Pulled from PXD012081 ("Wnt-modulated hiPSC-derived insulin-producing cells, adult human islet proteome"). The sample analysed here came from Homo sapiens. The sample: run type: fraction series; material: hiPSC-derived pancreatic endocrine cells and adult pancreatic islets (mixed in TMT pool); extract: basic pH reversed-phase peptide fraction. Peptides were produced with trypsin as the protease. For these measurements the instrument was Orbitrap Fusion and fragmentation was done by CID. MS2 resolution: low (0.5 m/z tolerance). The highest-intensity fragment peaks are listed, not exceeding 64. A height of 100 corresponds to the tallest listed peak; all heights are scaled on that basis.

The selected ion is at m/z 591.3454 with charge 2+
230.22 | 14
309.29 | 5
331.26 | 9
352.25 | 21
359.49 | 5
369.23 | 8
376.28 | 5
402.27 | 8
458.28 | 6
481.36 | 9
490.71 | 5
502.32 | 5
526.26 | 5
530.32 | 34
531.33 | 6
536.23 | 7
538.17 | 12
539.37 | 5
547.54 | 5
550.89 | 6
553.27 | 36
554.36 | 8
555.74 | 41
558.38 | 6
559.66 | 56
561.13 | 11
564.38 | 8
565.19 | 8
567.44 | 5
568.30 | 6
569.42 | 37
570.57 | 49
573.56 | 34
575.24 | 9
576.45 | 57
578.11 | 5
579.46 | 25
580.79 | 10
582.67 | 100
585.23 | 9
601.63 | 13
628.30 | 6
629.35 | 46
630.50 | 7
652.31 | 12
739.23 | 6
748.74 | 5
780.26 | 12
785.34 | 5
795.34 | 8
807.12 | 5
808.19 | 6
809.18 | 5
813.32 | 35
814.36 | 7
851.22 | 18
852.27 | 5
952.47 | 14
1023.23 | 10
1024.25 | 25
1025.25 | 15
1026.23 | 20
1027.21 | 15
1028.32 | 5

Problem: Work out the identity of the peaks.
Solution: y3 369.23, y5 553.27, y6 652.31, y7 780.26, y8 851.22, b1 331.26, b2 402.27, b3 530.32, b4 629.35, b6 813.32, y3-NH3 352.25, y5-NH3 536.23, b6-H2O 795.34, a3 502.32, p-H2O²⁺ 582.67, b3 iso1 531.33, y5 iso1 554.36, b4 iso1 630.50, b6 iso1 814.36, y8 iso1 852.27

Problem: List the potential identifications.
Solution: [TMT6plex]-TAQVPSPPR (99%)

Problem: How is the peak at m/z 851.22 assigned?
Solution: The ion y8 accounts for m/z 851.22: the last 8 residues (AQVPSPPR), charge 1+.

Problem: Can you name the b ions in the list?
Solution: b1, b2, b3, b4 and b6.

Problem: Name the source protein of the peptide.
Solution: Apoptotic chromatin condensation inducer in the nucleus (ACIN1, Q9UKV3), residues 999 to 1007.

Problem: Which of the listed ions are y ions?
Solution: y3, y5, y6, y7 and y8.